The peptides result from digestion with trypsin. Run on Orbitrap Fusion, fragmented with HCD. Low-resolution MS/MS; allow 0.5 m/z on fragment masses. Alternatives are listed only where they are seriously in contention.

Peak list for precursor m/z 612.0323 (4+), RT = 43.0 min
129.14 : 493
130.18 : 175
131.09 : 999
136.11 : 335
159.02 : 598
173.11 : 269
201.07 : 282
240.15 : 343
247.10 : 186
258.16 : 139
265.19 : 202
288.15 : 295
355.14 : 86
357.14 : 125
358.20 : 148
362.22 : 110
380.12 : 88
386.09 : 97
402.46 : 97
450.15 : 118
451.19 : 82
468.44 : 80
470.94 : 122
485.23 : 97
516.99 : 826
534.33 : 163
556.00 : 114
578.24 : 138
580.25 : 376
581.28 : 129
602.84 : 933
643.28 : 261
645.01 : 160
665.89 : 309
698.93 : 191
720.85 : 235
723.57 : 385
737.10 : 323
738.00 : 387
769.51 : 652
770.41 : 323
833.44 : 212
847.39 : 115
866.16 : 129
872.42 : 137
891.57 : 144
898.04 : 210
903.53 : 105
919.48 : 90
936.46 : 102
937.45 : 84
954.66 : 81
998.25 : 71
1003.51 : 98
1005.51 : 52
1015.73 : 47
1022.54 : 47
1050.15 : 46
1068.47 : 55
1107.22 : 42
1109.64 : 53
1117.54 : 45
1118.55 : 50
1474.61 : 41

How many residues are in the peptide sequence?
It contains 20 residues.

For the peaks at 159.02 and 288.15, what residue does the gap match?
gap=129.13; residue=glutamate (E); residue mass=129.04

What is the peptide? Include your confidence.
{"SAEYSIEKPMEIMDQDKQM[Oxidation]R": 0.99}

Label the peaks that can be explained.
[(131.09, "a2"), (136.11, "immonium Y"), (159.02, "b2"), (288.15, "b3"), (450.15, "y3"), (534.33, "y8++"), (556.00, "y13+++"), (578.24, "y4"), (665.89, "y16+++"), (720.85, "y11++"), (769.51, "y12++"), (833.44, "y13++"), (898.04, "y14++"), (919.48, "y7-NH3"), (936.46, "y7"), (954.66, "y15++"), (998.25, "y16++"), (1005.51, "b9"), (1118.55, "b10-H2O")]

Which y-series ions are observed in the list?
y3, y4, y7, y8, y11, y12, y13, y14, y15 and y16.

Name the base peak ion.
m/z 131.09 corresponds to a2, i.e. the first 2 residues (SA), charge 1+, minus CO.

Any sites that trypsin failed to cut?
Missed cleavages: 1; C-terminal to K17.